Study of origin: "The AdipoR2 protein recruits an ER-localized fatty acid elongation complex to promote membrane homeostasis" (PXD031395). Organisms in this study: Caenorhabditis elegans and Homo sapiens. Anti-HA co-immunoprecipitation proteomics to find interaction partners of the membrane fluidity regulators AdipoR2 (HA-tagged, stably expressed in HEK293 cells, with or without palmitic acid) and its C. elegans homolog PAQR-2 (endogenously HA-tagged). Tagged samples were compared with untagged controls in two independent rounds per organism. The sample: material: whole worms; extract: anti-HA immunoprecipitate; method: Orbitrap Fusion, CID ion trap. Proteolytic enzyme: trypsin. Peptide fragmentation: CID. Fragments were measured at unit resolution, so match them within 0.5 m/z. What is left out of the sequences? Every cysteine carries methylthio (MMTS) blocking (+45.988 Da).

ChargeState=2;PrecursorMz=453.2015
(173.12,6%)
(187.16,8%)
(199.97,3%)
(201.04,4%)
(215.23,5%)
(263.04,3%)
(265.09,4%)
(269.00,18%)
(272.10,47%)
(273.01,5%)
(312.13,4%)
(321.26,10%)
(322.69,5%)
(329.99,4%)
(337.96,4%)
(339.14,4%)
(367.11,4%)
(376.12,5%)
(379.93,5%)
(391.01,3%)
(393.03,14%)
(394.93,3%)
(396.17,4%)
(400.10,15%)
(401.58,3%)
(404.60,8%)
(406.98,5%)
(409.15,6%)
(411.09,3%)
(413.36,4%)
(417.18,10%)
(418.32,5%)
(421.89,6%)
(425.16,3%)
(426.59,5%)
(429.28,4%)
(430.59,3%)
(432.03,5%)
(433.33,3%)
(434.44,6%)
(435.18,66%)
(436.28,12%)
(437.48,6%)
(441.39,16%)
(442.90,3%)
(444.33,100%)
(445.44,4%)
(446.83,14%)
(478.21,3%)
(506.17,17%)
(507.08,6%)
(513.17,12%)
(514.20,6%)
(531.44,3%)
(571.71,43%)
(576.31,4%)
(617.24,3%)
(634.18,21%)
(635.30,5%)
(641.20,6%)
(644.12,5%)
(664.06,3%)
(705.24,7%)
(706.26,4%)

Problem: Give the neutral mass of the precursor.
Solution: It comes to 904.388 Da, via (m/z − 1.00728) × 2.

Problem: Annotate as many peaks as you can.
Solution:
ion	m/z
y2 +PR	272.10
y3 +Q	400.10
y4 +L	513.17
y5²⁺ +Q	321.26
b3 +CDQ	393.03
b4 +L	506.17
b5 +Q	634.18
b5-NH3	617.24
parent-H2O²⁺	444.33
b4 M+1	507.08
b5 M+1	635.30

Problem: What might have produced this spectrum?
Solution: CDQLQPR (highly likely, 95%)

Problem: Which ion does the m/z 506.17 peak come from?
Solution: For m/z 506.17, the assignment is b4: the first 4 residues (CDQL), charge 1+.